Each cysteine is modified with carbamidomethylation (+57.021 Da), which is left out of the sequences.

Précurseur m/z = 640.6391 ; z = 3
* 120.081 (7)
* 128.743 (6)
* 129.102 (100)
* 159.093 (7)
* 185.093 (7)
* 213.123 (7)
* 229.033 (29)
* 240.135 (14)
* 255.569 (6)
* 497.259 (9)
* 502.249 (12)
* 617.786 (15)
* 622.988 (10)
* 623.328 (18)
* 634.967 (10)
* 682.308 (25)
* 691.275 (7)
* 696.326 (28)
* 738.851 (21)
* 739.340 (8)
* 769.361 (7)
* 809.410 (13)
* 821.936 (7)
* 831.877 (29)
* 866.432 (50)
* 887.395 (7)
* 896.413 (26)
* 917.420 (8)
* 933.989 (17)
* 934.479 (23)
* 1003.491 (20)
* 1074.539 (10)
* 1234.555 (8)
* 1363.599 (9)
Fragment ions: [(159.093, "Imm-W"), (240.135, "b2-H2O"), (502.249, "y9++"), (617.786, "y11++"), (634.967, "precursor-NH3+++"), (682.308, "y12++"), (696.326, "y6"), (738.851, "y13++"), (809.410, "y7"), (831.877, "y14++"), (866.432, "y8"), (887.395, "y15-H2O++"), (896.413, "y15++"), (917.420, "b7"), (1003.491, "y9"), (1074.539, "y10"), (1234.555, "y11"), (1363.599, "y12")]
Proposed peptide: KEWIECAHGIGYTRAE (0.99)
Mods: only the fixed ones
Chemical formula: C84H126N24O26S
Calculated mass: 1918.8996 Da
Error: -2.1 ppm
Cleavages seen: 10 of 15
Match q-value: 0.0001
Source protein: NADH dehydrogenase [ubiquinone] iron-sulfur protein 5 (NDUFS5, O43920)
Neutral mass: 1918.895 Da
Order not fixed by the main ion series: G11-E16

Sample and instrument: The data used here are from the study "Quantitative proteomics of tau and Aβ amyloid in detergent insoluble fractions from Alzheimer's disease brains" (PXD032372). Sample species: Homo sapiens. Experimental condition: material: frontal cortex; clinical group: Alzheimer's disease. Proteins were digested with Lys-N. MS/MS on Orbitrap Eclipse, fragmentation by HCD.